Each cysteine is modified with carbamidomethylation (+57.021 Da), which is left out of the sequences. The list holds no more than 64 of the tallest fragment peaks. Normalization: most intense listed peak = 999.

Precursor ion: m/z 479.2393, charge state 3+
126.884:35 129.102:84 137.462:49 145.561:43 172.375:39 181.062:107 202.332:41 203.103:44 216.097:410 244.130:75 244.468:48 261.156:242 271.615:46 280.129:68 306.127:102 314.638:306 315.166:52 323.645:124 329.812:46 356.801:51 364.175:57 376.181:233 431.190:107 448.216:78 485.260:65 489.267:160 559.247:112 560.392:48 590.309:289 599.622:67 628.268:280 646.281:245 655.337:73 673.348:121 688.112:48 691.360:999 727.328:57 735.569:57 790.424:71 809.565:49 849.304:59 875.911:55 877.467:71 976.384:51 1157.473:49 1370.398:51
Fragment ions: 261.156 y2 | 376.181 y3 | 489.267 y4 | 590.309 y5 | 691.360 y6 | 790.424 y7 | 877.467 y8 | 216.097 b2 | 431.190 b4 | 559.247 b5 | 646.281 b6 | 129.102 y1-18 | 244.130 y2-17 | 673.348 y6-18 | 628.268 b6-18 | 727.328 b7-18 | 203.103 int. TT | 315.166 int. QSV
Likeliest peptide: SQSQQSVTTIDNK
Reliability: 99%
Cleavages seen: 9 of 12
Species: Schizosaccharomyces pombe
Precursor neutral mass: 1434.696 Da
Stretches of unproven order: S1-Q2, S3-Q4, N12-K13

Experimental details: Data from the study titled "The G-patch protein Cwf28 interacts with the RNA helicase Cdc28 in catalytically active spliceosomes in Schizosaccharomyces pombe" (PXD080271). Sample: Schizosaccharomyces pombe. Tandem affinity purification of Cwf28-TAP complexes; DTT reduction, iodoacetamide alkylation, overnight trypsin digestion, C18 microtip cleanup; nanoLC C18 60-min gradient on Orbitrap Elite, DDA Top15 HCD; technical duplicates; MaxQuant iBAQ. Sample conditions: strain: h- cwf28-TAP::KanMX4; genotype: Cwf28 C-terminally TAP-tagged; material: tandem affinity purification eluate from cells; treatment: bait: Cwf28-TAP; medium: YE + 5S, 32 °C; extract: tandem affinity purification, tryptic digest. enzyme=trypsin. Fragmentation: HCD; instrument: LTQ Orbitrap Elite.